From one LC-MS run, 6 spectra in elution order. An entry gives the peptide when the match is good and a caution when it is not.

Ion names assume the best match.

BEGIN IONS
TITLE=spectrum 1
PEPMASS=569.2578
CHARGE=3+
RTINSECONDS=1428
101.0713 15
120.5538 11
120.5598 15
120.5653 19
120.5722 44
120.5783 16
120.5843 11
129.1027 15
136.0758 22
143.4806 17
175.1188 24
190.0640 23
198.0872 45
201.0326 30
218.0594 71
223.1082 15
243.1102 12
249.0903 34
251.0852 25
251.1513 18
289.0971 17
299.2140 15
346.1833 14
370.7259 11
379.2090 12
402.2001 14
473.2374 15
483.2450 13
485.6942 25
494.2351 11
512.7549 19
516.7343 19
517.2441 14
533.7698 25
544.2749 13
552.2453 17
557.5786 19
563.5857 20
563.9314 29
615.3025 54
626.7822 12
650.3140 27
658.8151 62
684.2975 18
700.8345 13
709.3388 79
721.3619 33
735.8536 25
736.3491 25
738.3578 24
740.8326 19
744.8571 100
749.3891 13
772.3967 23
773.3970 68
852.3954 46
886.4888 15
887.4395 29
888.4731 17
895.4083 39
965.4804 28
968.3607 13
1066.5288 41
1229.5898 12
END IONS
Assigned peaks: 402.2001 is y4, 473.2374 is y5 +A, 544.2749 is y6 +A, 738.3578 is y8 +GH, 852.3954 is y9 +N, 965.4804 is y10 +L, 483.2450 is y10 2+, 1066.5288 is y11 +T, 533.7698 is y11 2+, 1229.5898 is y12 +Y, 615.3025 is y12 2+, 658.8151 is y13 2+ +S, 709.3388 is y14 2+ +T, 744.8571 is y15 2+ +A, 218.0594 is b2 +GC(cam), 289.0971 is b3 +A, 129.1027 is y1-H2O, 700.8345 is y14-NH3 2+, 735.8536 is y15-H2O 2+, 736.3491 is y15-NH3 2+, 190.0640 is a2, 563.5857 is precursor-NH3 3+, 136.0758 is imm(Y)
Proposed peptide: GC(cam)ATSYTLNGHAATN(-nh3)GK
How sure: leaning

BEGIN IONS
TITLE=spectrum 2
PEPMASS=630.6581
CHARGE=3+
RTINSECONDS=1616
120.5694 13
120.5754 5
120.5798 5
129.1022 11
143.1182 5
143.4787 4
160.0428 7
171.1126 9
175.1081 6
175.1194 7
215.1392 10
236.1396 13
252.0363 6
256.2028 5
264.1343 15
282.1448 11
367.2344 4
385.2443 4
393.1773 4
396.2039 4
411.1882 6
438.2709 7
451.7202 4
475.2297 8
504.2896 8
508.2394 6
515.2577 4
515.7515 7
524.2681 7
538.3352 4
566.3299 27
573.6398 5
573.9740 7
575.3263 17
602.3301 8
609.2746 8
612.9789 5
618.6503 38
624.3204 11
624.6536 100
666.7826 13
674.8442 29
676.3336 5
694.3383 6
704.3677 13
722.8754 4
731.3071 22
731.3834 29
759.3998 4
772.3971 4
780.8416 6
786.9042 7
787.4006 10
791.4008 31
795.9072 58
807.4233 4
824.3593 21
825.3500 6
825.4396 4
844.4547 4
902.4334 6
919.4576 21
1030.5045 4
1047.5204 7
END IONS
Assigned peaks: 504.2896 is y4, 575.3263 is y5 +A, 704.3677 is y6 +E, 791.4008 is y7 +S, 396.2039 is y7 2+, 919.4576 is y8 +Q, 1047.5204 is y9 +Q, 524.2681 is y9 2+, 624.3204 is y11 2+ +SL, 674.8442 is y12 2+ +T, 731.3834 is y13 2+ +L, 795.9072 is y14 2+ +E, 573.6398 is y15 3+ +K, 129.1022 is y1-H2O, 902.4334 is y8-NH3, 451.7202 is y8-NH3 2+, 515.2577 is y9-H2O 2+, 515.7515 is y9-NH3 2+, 722.8754 is y13-NH3 2+, 786.9042 is y14-H2O 2+, 787.4006 is y14-NH3 2+, 282.1448 is b2-H2O, 411.1882 is b3-H2O, 825.4396 is b7-H2O, 624.6536 is precursor-H2O 3+, 215.1392 is internal-LT, 573.9740 is y15 3+ isotope
Proposed peptide: (ac)-EKELTSLQQSEASNRK
How sure: tentative
Other candidates: EK(ac)ELTSLQQSEASNRK - doubtful

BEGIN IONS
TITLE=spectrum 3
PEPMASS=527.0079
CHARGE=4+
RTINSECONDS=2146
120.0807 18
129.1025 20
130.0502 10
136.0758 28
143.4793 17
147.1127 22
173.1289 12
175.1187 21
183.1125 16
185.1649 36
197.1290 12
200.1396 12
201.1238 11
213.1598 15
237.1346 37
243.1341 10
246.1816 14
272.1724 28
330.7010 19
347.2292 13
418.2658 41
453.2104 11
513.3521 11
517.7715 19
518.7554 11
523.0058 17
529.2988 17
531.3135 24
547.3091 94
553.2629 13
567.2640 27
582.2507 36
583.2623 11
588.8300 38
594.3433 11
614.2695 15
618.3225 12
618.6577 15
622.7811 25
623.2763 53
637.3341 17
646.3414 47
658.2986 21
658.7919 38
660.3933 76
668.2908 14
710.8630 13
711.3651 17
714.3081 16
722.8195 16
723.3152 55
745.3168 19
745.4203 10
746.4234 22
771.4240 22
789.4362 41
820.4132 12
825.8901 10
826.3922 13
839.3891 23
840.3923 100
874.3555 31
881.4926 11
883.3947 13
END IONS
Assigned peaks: 147.1127 is y1 +K, 246.1816 is y2 +V, 347.2292 is y3 +T, 418.2658 is y4 +A, 547.3091 is y5 +E, 660.3933 is y6 +I, 330.7010 is y6 2+, 789.4362 is y7 +E, 237.1346 is b2 +VH, 453.2104 is b4 +SE, 582.2507 is b5 +E, 745.3168 is b6 +Y, 874.3555 is b7 +E, 623.2763 is b10 2+ +KN(deam)Q, 658.7919 is b11 2+ +A, 723.3152 is b12 2+ +E, 129.1025 is y1-H2O, 201.1238 is y4-NH3 2+, 529.2988 is y5-H2O, 771.4240 is y7-H2O, 614.2695 is b10-H2O 2+, 714.3081 is b12-H2O 2+, 243.1341 is internal-EI, 136.0758 is imm(Y)
Proposed peptide: VHSEEYEKN(deam)QAEIEATVK
How sure: tentative
Other candidates: VHSEEYEKNQ(deam)AEIEATVK - doubtful; VHSEEYEKNQAEIEATVK with an M+1 precursor - doubtful

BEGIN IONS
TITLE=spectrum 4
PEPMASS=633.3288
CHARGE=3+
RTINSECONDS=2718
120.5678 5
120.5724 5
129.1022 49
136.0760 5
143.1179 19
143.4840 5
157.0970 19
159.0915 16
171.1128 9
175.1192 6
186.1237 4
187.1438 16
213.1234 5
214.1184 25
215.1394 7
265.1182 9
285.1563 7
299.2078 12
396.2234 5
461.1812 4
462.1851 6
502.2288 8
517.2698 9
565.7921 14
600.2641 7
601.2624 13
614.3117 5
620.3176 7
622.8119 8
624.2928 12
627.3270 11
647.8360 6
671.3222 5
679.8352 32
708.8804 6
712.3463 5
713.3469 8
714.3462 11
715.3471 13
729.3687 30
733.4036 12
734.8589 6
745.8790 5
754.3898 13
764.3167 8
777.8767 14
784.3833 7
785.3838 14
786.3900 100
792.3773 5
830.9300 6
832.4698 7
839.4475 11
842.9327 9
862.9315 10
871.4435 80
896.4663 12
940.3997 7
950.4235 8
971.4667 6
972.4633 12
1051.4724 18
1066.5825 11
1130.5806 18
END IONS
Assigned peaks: 175.1192 is y1 +R, 620.3176 is y5, 733.4036 is y6 +L, 517.2698 is y8 2+ +H(ox)F, 1130.5806 is y9 +P, 565.7921 is y9 2+, 622.8119 is y10 2+ +N, 679.8352 is y11 2+ +N, 729.3687 is y12 2+ +V, 786.3900 is y13 2+ +N, 842.9327 is y14 2+ +L, 871.4435 is y15 2+ +G, 157.0970 is b2 +GV, 214.1184 is b3 +G, 1066.5825 is y9-CH4SO, 647.8360 is y11-CH4SO 2+, 671.3222 is y11-NH3 2+, 754.3898 is y13-CH4SO 2+, 777.8767 is y13-NH3 2+, 839.4475 is y15-CH4SO 2+, 862.9315 is y15-NH3 2+, 129.1022 is a2, 186.1237 is a3, 627.3270 is precursor-H2O 3+, 143.1179 is internal-GL-CO, 171.1128 is internal-GL, 285.1563 is internal-GLN
Proposed peptide: GVGLNVNNPH(ox)FLIM(ox)QGR
How sure: tentative
Other candidates: GVGLNVNNP(ox)HFLIM(ox)QGR - doubtful

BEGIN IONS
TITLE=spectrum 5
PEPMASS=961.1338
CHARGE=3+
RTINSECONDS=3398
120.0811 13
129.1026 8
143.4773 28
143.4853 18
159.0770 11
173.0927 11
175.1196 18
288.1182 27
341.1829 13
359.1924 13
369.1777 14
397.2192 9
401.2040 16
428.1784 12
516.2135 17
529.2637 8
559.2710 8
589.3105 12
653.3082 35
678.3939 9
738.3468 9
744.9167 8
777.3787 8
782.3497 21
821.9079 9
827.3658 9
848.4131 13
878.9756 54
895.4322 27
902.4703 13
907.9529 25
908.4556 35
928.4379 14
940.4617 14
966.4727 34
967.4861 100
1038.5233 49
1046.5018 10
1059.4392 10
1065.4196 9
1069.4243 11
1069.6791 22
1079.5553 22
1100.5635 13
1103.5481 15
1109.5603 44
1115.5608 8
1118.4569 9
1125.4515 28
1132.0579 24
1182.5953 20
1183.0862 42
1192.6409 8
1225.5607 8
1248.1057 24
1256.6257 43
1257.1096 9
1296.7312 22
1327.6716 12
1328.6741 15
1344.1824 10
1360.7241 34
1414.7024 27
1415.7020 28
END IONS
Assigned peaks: 175.1196 is y1 +R, 653.3082 is y5, 782.3497 is y6 +E, 895.4322 is y7 +L, 966.4727 is y8 +A, 1079.5553 is y9 +I, 1192.6409 is y10 +L, 1360.7241 is y12 +PA, 744.9167 is y13 2+ +K, 878.9756 is y16 2+ +PGN, 1103.5481 is y20 2+, 1132.0579 is y21 2+ +G, 1182.5953 is y22 2+ +T, 1248.1057 is y23 2+ +M, 1125.4515 is b11, 589.3105 is y5-CH4SO, 902.4703 is y8-CH4SO, 1296.7312 is y12-CH4SO, 369.1777 is b4-H2O, 397.2192 is internal-PGNK
Proposed peptide: TN(deam)GIMTGGYNDPGNKPALIALEPM(ox)YAR
How sure: fairly confident

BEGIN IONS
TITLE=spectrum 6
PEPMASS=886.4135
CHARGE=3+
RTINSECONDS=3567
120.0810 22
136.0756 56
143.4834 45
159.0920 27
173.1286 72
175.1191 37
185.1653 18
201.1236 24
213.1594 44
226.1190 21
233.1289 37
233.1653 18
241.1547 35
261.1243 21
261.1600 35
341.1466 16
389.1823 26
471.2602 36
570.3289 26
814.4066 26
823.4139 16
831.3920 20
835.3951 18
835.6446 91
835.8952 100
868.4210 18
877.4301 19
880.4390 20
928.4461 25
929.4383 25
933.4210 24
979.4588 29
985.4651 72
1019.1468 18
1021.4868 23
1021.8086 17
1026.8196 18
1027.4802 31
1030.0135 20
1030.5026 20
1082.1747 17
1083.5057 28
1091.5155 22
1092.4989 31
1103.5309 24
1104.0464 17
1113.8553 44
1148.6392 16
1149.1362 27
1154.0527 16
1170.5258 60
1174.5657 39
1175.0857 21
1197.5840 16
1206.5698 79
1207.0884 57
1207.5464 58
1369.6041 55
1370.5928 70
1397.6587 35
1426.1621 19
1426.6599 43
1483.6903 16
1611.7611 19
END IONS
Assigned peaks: 175.1191 is y1 +R, 814.4066 is y7, 929.4383 is y8 +D, 1092.4989 is y9 +Y, 1207.5464 is y10 +D, 1370.5928 is y11 +Y, 1483.6903 is y12 +I, 1611.7611 is y14 +GA, 213.1594 is b2 +VL, 933.4210 is b8, 1103.5309 is b10 +IG, 1174.5657 is b11 +A, 1083.5057 is y19-H2O 2+, 185.1653 is a2, 136.0756 is imm(Y)
Proposed peptide: VLC(cam)TEC(cam)IGIGAIYDYDQAEN(-nh3)TLR
How sure: doubtful
Other candidates: VLC(cam)TEC(cam)IGIGAIYDYDQ(-nh3)AENTLR - doubtful

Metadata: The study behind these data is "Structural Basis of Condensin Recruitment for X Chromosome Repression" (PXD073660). The sample derives from Caenorhabditis elegans. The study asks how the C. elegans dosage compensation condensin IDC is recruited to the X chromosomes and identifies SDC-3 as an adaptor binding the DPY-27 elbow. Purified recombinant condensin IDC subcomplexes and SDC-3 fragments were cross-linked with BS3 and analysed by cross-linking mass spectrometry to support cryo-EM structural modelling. Recorded for this sample: treatment: BS3 cross-linking; dose: 0.5 mM BS3; extract: in-gel trypsin digest of cross-linked bands. The proteins were cleaved with trypsin. Measured on Orbitrap Ascend.